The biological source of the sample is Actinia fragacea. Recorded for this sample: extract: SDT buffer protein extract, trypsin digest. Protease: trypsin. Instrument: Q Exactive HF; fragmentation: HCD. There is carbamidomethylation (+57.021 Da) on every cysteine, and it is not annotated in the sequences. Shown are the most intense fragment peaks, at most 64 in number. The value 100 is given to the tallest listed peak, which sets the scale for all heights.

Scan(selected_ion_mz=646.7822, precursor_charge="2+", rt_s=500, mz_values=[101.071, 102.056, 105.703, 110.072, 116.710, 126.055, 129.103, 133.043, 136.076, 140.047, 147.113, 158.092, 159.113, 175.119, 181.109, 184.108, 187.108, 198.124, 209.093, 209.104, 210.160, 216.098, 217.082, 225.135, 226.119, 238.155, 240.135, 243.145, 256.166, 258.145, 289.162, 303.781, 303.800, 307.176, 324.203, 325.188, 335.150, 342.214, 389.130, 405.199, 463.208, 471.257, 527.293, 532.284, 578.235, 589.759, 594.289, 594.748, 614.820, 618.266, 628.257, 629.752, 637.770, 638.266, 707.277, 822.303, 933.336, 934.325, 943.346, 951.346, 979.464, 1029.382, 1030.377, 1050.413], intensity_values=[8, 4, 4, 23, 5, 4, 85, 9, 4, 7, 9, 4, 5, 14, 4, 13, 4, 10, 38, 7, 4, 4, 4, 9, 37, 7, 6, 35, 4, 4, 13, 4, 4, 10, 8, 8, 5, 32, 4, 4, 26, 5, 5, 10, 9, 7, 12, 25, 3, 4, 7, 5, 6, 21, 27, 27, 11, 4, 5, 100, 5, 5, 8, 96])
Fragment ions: 101.071 [imm. Q], 102.056 [imm. E], 133.043 [imm. C(cam)], 158.092 [y1-NH3], 175.119 [y1], 225.135 [b2-H2O], 226.119 [b2-NH3], 243.145 [b2], 324.203 [b3-H2O], 325.188 [b3-NH3], 335.150 [y2], 342.214 [b3], 463.208 [y3], 471.257 [b4], 578.235 [y4], 589.759 [y9(2+)], 637.770 [prec-H2O(2+)], 638.266 [prec-NH3(2+)], 707.277 [y5], 822.303 [y6], 933.336 [y7-H2O], 934.325 [y7-NH3], 951.346 [y7], 1050.413 [y8]
Candidates, best first:
1. NKVEDEDQCR (confidence 99%)
Molecular formula: C49H81N17O22S
Theoretical neutral mass: 1291.5463 Da
Bonds covered: 9 of 9
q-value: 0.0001
Source protein: thioredoxin-dependent peroxiredoxin (LOC116302337, A0A6P8IL11)
Measured neutral mass: 1291.550 Da
Cleavage: one end was not made by the enzyme
Stretches of unproven order: none